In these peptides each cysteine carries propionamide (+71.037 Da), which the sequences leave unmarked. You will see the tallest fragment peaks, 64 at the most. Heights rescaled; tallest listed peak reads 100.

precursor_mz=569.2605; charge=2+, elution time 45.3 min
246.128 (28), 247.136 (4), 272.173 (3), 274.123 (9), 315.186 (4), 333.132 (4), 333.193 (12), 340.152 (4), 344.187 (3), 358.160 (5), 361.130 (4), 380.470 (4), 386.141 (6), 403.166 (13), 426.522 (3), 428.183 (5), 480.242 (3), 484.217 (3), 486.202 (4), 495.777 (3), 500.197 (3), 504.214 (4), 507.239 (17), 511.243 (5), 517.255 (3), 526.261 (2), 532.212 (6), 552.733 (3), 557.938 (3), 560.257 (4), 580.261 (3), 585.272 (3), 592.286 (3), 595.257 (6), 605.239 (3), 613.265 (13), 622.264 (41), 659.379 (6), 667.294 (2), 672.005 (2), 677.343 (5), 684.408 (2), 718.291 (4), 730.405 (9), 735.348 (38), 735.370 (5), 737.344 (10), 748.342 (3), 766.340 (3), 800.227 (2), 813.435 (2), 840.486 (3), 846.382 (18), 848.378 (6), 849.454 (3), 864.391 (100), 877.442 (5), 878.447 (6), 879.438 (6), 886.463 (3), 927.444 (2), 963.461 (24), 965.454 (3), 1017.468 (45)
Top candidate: CVELDCWK
Confidence: very strong, 99%
Next best: none
Modified residues: only the fixed ones
Monoisotopic mass: 1136.4995 Da
Matched intensity: 59%
Backbone bonds with an ion: 6 of 7
Neutral mass: 1136.506 Da
Annotated peaks: 246.128 a2, 274.123 b2, 333.193 y2, 340.152 internal ELD-H2O, 358.160 internal ELD, 403.166 b3, 507.239 y3, 532.212 internal ELDC, 560.257 prec-H2O(2+), 605.239 y4-NH3, 613.265 b5-H2O, 622.264 y4, 735.348 y5, 846.382 y6-H2O, 864.391 y6, 963.461 y7

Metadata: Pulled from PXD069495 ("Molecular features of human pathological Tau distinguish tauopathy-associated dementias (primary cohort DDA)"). The sample under study is from Homo sapiens. Sample conditions: material: cerebral cortex; clinical group: chronic traumatic encephalopathy; extract: sarkosyl-insoluble fraction. Enzyme: trypsin. Acquisition was done on timsTOF Pro.